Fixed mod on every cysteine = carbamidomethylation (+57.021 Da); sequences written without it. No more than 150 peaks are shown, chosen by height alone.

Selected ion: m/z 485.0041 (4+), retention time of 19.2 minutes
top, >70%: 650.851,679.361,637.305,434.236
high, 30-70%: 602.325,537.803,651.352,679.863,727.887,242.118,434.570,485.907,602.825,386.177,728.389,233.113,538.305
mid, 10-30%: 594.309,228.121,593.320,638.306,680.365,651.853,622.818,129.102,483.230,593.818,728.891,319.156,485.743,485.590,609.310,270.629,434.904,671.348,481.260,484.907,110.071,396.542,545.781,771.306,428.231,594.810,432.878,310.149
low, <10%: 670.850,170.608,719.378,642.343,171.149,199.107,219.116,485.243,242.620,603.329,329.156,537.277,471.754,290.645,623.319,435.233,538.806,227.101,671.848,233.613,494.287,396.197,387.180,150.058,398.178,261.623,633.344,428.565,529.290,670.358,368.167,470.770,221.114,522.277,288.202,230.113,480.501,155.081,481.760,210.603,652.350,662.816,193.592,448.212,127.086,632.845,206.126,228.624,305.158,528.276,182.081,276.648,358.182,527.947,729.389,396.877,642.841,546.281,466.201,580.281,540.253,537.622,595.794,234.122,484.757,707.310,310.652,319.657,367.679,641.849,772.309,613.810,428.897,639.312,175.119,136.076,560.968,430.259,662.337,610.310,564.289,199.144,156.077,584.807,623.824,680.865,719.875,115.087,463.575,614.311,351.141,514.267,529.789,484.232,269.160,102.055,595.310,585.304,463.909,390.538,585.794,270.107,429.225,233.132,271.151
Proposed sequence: DGRGPPGPESQSRAKERL
Confidence: near certain, 99%
Other contenders: none in contention
Formula: C79H133N29O28 | Precursor mass error: -0.1 ppm | Matched intensity: 71% | Bonds covered: 10 of 17 | Order not shown by the fragments: D1-R3, S12-E16, R17-L18
Peaks accounted for: 288.202 [y2]; 430.259 [y7 2+]; 494.287 [y8 2+]; 537.803 [y9 2+]; 602.325 [y10 2+]; 650.851 [y11 2+]; 434.236 [y11 3+]; 679.361 [y12 2+]; 727.887 [y13 2+]; 329.156 [b3]; 386.177 [b4]; 193.592 [b4 2+]; 483.230 [b5]; 242.118 [b5 2+]; 580.281 [b6]; 290.645 [b6 2+]; 637.305 [b7]; 319.156 [b7 2+]; 367.679 [b8 2+]; 529.290 [y9-NH3 2+]; 593.320 [y10-H2O 2+]; 641.849 [y11-H2O 2+]; 642.343 [y11-NH3 2+]; 670.358 [y12-H2O 2+]; 670.850 [y12-NH3 2+]; 719.378 [y13-NH3 2+]; 156.077 [b3-H2O 2+]; 368.167 [b4-H2O]; 466.201 [b5-NH3]; 233.113 [b5-H2O 2+]; 310.149 [b7-H2O 2+]; 358.182 [a4]; 609.310 [a7]; 480.501 [precursor-H2O 4+]; 127.086 [int(GP-CO)]; 155.081 [int(GP)]; 199.107 [int(PE-CO)]; 227.101 [int(PE)]; 271.151 [int(GRG)]; 102.055 [imm. E]; 233.613 [b5-H2O 2+ isotope]; 242.620 [b5 2+ isotope]; 310.652 [b7-H2O 2+ isotope]; 319.657 [b7 2+ isotope]; 387.180 [b4 isotope]; 434.570 [y11 3+ isotope]; 434.904 [y11 3+ 2nd isotope]; 484.232 [b5 isotope]; 529.789 [y9-NH3 2+ isotope]; 538.305 [y9 2+ isotope]; 538.806 [y9 2+ 2nd isotope]; 593.818 [y10-H2O 2+ isotope]; 602.825 [y10 2+ isotope]; 603.329 [y10 2+ 2nd isotope]; 610.310 [a7 isotope]; 638.306 [b7 isotope]; 639.312 [b7 2nd isotope]; 642.841 [y11-NH3 2+ isotope]; 651.352 [y11 2+ isotope]; 651.853 [y11 2+ 2nd isotope]; 652.350 [y11 2+ 3rd isotope]; 671.348 [y12-NH3 2+ isotope]; 671.848 [y12-NH3 2+ 2nd isotope]; 679.863 [y12 2+ isotope]; 680.365 [y12 2+ 2nd isotope]; 680.865 [y12 2+ 3rd isotope]; 719.875 [y13-NH3 2+ isotope]; 728.389 [y13 2+ isotope]; 728.891 [y13 2+ 2nd isotope]; 729.389 [y13 2+ 3rd isotope]

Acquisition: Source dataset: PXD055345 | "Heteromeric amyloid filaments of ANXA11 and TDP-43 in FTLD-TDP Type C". The sample was prepared from Homo sapiens. Sample details: material: prefrontal cortex, sarkosyl-insoluble filament extract; clinical group: FTLD-TDP type C; extract: sarkosyl-insoluble, chymotrypsin digest; fraction: 1. Protease: chymotrypsin. Instrument and fragmentation method: Q Exactive Plus, HCD.